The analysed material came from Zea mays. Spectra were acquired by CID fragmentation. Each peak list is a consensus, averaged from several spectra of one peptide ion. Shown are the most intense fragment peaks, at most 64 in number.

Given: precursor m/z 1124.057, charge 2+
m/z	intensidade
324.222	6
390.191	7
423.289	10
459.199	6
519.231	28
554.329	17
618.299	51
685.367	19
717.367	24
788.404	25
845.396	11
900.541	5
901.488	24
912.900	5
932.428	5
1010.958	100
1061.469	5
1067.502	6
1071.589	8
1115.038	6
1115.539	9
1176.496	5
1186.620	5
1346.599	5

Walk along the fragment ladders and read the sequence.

The uncharged mass of the precursor at m/z 1124.057 (2+) is 2246.099 Da.

The y ions, taken from the C-terminus, build up from water plus a proton (19.018):
y ion 390.191: +371.173 = an unread stretch
y ion 519.231: +129.040 = E
y ion 618.299: +99.068 = V
y ion 717.367: +99.068 = V
y ion 788.404: +71.037 = A
y ion 901.488: +113.084 = L/I
y ion 1071.589: +170.101 = tentatively A + V, or G + L/I, order unknown
y ion 1186.620: +115.031 = D
Whole peptide (MH+) minus the last y ion: 1060.49 = an unread stretch

Beginning at a proton (1.007), read the b ions from the N-terminus:
b ion 324.222: +323.215 = an unread stretch
b ion 423.289: +99.067 = V
b ion 554.329: +131.040 = M
b ion 685.367: +131.038 = M
b ion 845.396: +160.029 = tentatively C + G, order unknown
b ion 932.428: +87.032 = S
b ion 1061.469: +129.041 = E
b ion 1176.496: +115.027 = D
b ion 1346.599: +170.103 = tentatively A + V, or G + L/I, order unknown

Together the steps give <gap 323.215>VMM<gap 160.029>SED<gap 170.103>LAVVE<gap 371.173>, with each open stretch written as its mass. L is written for L/I.

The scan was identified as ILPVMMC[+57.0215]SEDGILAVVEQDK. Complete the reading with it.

- ILP: calculated 323.221, observed 323.215
- C[+57.0215]: calculated 160.031, observed 160.029
- GI: calculated 170.106, observed 170.103
- QDK: calculated 371.180, observed 371.173
Its calculated mass is 2246.100 Da, and the precursor gives 2246.099.

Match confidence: confident, 99%
Peak assignments: 324.222: b3 | 390.191: y3 | 423.289: b4 | 459.199: internal-PVMM | 519.231: y4 | 554.329: b5 | 618.299: y5 | 685.367: b6 | 717.367: y6 | 788.404: y7 | 845.396: b7 | 901.488: y8 | 912.900: y16^2 | 932.428: b8 | 1010.958: y18^2 | 1061.469: b9 | 1067.502: y19^2 | 1071.589: y10 | 1115.038: parent-H2O^2 | 1115.539: parent-NH3^2 | 1176.496: b10 | 1186.620: y11 | 1346.599: b12